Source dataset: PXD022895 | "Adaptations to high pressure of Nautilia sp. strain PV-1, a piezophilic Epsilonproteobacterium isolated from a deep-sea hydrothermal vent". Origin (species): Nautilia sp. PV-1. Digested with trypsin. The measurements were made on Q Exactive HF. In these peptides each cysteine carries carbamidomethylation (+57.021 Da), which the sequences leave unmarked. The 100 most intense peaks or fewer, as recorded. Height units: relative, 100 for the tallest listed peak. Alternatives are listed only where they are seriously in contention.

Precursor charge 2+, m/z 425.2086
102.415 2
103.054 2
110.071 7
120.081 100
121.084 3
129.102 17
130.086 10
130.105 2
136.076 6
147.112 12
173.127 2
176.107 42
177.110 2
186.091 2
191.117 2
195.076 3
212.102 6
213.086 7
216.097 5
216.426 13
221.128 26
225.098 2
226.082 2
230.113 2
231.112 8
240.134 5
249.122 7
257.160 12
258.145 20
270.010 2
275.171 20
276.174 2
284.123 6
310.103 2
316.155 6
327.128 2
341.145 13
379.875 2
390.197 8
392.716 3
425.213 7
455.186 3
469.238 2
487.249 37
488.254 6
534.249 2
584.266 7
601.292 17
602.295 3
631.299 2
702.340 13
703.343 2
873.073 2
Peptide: FTNPDQK (confidence 0.99)
Modified residues: none | Elemental formula: C37H56N10O13 | Calculated monoisotopic mass: 848.4028 Da | Precursor error: -0.2 ppm | Bond coverage: 6 of 6 | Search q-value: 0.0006 | Source protein: CoB--CoM heterodisulfide reductase subunit B (NAMH_1123, B9LA62) | Residues: 201-207 | Precursor neutral mass: 848.403 Da
Peak assignments: 120.081 (imm F), 121.084 (imm F iso1), 129.102 (y1-H2O), 130.086 (y1-NH3), 130.105 (y1-H2O iso1), 147.112 (y1), 212.102 (NP internal), 213.086 (PD internal), 216.097 (TN internal), 221.128 (a2), 231.112 (b2-H2O), 249.122 (b2), 257.160 (y2-H2O), 258.145 (y2-NH3), 275.171 (y2), 276.174 (y2 iso1), 327.128 (NPD internal), 341.145 (PDQ internal), 390.197 (y3), 455.186 (NPDQ internal), 469.238 (y4-H2O), 487.249 (y4), 488.254 (y4 iso1), 584.266 (y5-NH3), 601.292 (y5), 602.295 (y5 iso1), 702.340 (y6), 703.343 (y6 iso1)